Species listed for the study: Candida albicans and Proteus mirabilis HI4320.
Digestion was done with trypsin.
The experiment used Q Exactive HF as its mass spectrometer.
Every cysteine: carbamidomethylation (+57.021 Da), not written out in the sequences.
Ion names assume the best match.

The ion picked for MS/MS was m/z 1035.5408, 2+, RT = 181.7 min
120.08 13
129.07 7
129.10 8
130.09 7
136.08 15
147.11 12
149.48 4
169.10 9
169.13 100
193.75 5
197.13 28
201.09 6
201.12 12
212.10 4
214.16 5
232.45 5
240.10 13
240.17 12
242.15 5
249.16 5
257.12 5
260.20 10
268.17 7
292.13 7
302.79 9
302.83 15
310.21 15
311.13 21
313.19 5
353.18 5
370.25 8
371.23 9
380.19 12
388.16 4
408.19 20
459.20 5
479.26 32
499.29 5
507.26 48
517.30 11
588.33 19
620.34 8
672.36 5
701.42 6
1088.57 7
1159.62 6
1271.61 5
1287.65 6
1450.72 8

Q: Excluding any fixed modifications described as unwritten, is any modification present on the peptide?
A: The answer is yes: cyclisation to pyroglutamate on the N-terminus.

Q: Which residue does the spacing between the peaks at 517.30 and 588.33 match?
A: The spacing comes out at 71.03. That corresponds to alanine (A), residue mass 71.04.

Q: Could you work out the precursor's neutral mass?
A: In daltons, 2069.067, from (m/z − 1.00728) × 2.

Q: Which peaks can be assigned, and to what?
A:
* 147.11 = y1 +K
* 260.20 = y2 +L
* 517.30 = y4 +EQ
* 588.33 = y5 +A
* 701.42 = y6 +I
* 1088.57 = y9 +MQQ
* 1159.62 = y10 +A
* 1287.65 = y11 +Q
* 1450.72 = y12 +Y
* 240.10 = b2 +(pyro)-QQ
* 311.13 = b3 +A
* 408.19 = b4 +P
* 507.26 = b5 +V
* 620.34 = b6 +L
* 129.10 = y1-H2O
* 130.09 = y1-NH3
* 370.25 = y3-H2O
* 371.23 = y3-NH3
* 499.29 = y4-H2O
* 212.10 = a2
* 380.19 = a4
* 479.26 = a5
* 268.17 = APV internal
* 310.21 = PVL internal
* 388.16 = MQQ internal
* 459.20 = QAMQ internal
* 136.08 = Y immonium

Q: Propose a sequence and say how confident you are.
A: (pyro)-QQAPVLYQAMQQIAEQLK, very strong

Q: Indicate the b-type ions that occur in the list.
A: b2, b3, b4, b5 and b6.

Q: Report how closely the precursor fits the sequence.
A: With a calculated m/z of 1035.5381, the error comes to +2.6 ppm.

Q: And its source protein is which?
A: Pantothenate synthetase (panC, B4EUD2, Proteus mirabilis), residues 199 to 216.

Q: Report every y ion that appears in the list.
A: y1, y2, y4, y5, y6, y9, y10, y11 and y12.